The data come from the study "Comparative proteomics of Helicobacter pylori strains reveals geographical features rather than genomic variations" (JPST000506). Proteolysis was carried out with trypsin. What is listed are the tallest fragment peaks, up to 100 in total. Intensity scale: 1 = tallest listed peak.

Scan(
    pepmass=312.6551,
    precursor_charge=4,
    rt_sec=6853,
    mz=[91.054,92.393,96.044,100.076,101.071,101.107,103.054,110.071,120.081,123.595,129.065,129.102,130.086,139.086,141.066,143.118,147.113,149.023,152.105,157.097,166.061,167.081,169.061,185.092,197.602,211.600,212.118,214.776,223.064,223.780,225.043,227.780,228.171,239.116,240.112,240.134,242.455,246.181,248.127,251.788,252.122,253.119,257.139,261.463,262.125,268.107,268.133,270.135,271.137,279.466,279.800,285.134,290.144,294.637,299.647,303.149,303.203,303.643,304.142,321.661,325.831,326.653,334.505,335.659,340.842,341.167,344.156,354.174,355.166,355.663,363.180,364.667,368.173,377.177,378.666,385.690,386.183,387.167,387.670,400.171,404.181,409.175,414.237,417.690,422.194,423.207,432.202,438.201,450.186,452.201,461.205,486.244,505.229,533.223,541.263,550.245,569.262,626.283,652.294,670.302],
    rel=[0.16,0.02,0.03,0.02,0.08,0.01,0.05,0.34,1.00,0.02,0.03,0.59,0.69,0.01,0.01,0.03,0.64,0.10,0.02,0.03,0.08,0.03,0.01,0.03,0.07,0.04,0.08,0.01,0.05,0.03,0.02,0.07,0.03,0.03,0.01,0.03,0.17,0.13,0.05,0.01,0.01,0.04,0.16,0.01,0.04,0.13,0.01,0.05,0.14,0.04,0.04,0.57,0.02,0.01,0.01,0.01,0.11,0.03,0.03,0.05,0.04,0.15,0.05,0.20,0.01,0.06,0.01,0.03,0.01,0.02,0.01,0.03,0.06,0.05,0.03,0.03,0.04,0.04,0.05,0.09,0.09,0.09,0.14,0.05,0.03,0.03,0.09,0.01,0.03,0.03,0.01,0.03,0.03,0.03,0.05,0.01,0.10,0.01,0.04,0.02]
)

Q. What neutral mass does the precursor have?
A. 1246.591 Da. Working: subtract the proton mass 1.00728 from the m/z, then multiply by 4.

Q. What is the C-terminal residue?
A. Lysine (K)

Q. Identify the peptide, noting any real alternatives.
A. FHFHTM[Oxidation]QGVK (confidence 0.99)

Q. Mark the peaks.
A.
101.071 → immonium Q
101.107 → immonium K
110.071 → immonium H
120.081 → immonium F
123.595 → y2 2+
129.102 → y1-H2O
130.086 → y1-NH3
147.113 → y1
152.105 → y3 2+
157.097 → int. GV
228.171 → y2-H2O
239.116 → int. HT
246.181 → y2
257.139 → a2
285.134 → b2
303.203 → y3
326.653 → b5-H2O 2+
335.659 → b5 2+
368.173 → int. FHT-H2O
386.183 → int. FHT
400.171 → b6-H2O 2+
409.175 → b6 2+
414.237 → y4-NH3
422.194 → int. HFH
432.202 → b3
541.263 → a4
569.262 → b4
652.294 → b5-H2O

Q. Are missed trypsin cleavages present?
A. Count: 0.